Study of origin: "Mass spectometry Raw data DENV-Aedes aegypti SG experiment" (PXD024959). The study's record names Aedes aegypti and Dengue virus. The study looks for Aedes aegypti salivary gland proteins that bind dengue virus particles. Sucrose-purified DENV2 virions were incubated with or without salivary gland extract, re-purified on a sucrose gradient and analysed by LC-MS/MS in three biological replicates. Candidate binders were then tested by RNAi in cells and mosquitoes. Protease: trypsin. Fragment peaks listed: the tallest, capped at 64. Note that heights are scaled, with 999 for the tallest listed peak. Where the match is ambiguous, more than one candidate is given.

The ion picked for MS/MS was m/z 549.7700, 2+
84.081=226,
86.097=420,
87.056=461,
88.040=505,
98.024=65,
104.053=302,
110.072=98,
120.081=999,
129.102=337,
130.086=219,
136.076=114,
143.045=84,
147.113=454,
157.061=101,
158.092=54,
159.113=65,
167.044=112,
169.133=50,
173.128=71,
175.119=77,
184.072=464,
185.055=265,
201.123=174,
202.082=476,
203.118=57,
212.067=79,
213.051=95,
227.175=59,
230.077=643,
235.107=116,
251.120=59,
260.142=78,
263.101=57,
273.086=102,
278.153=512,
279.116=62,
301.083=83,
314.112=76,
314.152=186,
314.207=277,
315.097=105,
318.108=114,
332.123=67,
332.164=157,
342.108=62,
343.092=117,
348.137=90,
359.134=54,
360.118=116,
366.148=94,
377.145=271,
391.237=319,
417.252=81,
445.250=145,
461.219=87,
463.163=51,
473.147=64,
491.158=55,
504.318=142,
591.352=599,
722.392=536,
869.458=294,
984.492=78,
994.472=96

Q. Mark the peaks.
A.
84.08  immonium K-NH3
86.10  immonium L/I
87.06  a1
88.04  immonium D
104.05  immonium M
120.08  immonium F
129.10  y1-H2O
130.09  y1-NH3
147.11  y1
173.13  internal SL-CO
201.12  internal SL
202.08  a2
212.07  b2-H2O
213.05  b2-NH3
227.18  internal LL
230.08  b2
235.11  internal DF-CO
251.12  internal FM-CO
260.14  y2-H2O
263.10  internal DF
278.15  y2
279.12  internal FM
314.15  internal MSL-H2O
314.21  internal SLL
332.16  internal MSL
348.14  internal FMS-H2O
359.13  b3-H2O
360.12  b3-NH3
366.15  internal FMS
377.15  b3
391.24  y3
445.25  internal MSLL
491.16  b4-NH3
504.32  y4
591.35  y5
722.39  y6
869.46  y7
984.49  y8

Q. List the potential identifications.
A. NDFMSLLMK
Posterior probability: 99%
Alternatives: none

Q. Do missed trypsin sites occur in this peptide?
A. None were missed.

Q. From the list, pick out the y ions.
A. y1, y2, y3, y4, y5, y6, y7 and y8.